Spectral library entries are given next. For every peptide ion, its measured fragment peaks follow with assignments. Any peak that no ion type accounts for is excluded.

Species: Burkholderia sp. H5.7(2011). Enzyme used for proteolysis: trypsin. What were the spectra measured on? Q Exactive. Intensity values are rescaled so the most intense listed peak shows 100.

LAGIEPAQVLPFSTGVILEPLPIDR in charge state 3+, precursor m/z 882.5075
199.181 4.36 "IL-CO internal"
217.134 4.84 "PF-CO internal"
227.176 4.00 "IL internal"
242.150 4.92 "b(3)"
245.129 4.29 "PF internal"
297.157 6.85 "PAQ internal"
314.149 4.02 "PFS-H2O internal"
327.241 5.78 "a(4)"
332.160 5.16 "PFS internal"
355.234 4.11 "b(4)"
396.225 5.90 "PAQV internal"
456.281 4.84 "a(5)"
483.258 4.47 "y(4)-NH3"
484.276 10.81 "b(5)"
500.283 15.09 "y(4)"
509.310 7.50 "PAQVL internal"
589.300 5.36 "PFSTGV internal"
710.421 100.00 "y(6)"
780.430 5.52 "b(8)"
821.453 11.33 "y(7)-H2O"
839.465 37.45 "y(7)"
879.496 19.54 "b(9)"
952.549 52.00 "y(8)"
992.581 36.91 "b(10)"
1065.635 28.03 "y(9)"
1164.708 4.53 "y(10)"
1221.727 5.94 "y(11)"
1236.701 4.88 "b(12)"
1481.811 7.92 "b(15)"
1580.871 4.83 "b(16)"
P(correct): 99%

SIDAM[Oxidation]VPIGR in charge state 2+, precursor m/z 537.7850
86.097 19.12 "Imm-L/I"
159.076 2.30 "DA-CO internal"
173.128 100.00 "a(2)"
175.119 5.88 "y(1)"
187.072 1.66 "DA internal"
201.123 18.62 "b(2)"
219.080 2.95 "AM[Oxidation] internal"
229.118 1.83 "ID internal"
232.140 4.75 "y(2)"
316.150 13.31 "b(3)"
334.107 11.02 "DAM[Oxidation] internal"
345.223 1.53 "y(3)"
369.175 1.91 "b(4)-H2O"
387.186 3.29 "b(4)"
425.251 3.74 "y(4)-NH3"
442.277 52.69 "y(4)"
505.785 3.55 "precursor-CH4SO++"
516.212 2.36 "b(5)-H2O"
534.222 2.12 "b(5)"
541.346 19.87 "y(5)"
624.383 7.85 "y(6)-CH4SO"
688.382 11.81 "y(6)"
695.419 11.24 "y(7)-CH4SO"
759.417 13.16 "y(7)"
810.446 35.89 "y(8)-CH4SO"
856.429 2.39 "y(8)-H2O"
874.445 38.99 "y(8)"
P(correct): 99%